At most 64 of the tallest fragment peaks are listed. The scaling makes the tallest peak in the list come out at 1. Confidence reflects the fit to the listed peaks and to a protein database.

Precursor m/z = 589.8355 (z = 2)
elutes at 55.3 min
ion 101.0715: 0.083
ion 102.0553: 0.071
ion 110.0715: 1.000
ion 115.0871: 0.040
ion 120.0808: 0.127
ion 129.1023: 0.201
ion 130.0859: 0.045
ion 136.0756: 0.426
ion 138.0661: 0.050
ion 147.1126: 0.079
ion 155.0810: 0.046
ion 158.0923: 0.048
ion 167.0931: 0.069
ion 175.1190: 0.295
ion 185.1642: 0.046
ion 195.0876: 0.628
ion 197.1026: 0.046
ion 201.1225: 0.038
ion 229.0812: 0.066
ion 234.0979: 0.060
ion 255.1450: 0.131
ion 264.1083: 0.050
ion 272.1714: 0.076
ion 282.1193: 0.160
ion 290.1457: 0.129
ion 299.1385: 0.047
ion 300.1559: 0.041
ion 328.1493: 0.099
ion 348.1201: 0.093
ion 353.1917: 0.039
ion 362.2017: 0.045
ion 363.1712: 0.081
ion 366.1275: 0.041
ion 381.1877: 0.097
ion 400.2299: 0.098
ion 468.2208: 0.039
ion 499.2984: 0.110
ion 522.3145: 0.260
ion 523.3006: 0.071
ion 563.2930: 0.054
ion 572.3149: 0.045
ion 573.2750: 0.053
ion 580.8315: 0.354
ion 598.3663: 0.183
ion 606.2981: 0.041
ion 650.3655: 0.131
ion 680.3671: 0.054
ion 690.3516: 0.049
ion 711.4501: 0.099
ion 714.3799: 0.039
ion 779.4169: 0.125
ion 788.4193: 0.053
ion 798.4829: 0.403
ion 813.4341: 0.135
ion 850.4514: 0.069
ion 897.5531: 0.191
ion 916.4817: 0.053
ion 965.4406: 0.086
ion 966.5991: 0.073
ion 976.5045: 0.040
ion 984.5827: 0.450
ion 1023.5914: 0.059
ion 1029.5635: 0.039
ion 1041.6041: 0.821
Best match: HGSVSIVVGAPR
Confidence: 99%
Alternative assignments: -
Calculated monoisotopic mass: 1177.6568 Da; Error: -0.3 ppm; Bond coverage: 10 of 11; Protein match: Integrin alpha-IIb (Itga2b, Q9QUM0); Observed mass: 1177.656 Da
What each peak is: y1+ at 175.1190 | y2+ at 272.1714 | y4+ at 400.2299 | y5+ at 499.2984 | y6+ at 598.3663 | y7+ at 711.4501 | y8+ at 798.4829 | y9+ at 897.5531 | y10+ at 984.5827 | y11+ at 1041.6041 | b2+ at 195.0876 | b3+ at 282.1193 | b4+ at 381.1877 | b5+ at 468.2208 | b7+ at 680.3671 | y1-NH3+ at 158.0923 | y2-NH3+ at 255.1450 | y11-H2O+ at 1023.5914 | b3-H2O+ at 264.1083 | b6-H2O+ at 563.2930 | a2+ at 167.0931 | a4+ at 353.1917 | precursor-H2O++ at 580.8315 | int. SI at 201.1225 | immonium H at 110.0715

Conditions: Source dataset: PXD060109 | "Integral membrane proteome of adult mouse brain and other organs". The material is from Mus musculus. Recorded for this sample: genotype: wild type; material: spleen; extract: integral membrane fraction (carbonate-extracted); time: adult. Proteins were proteolysed with trypsin.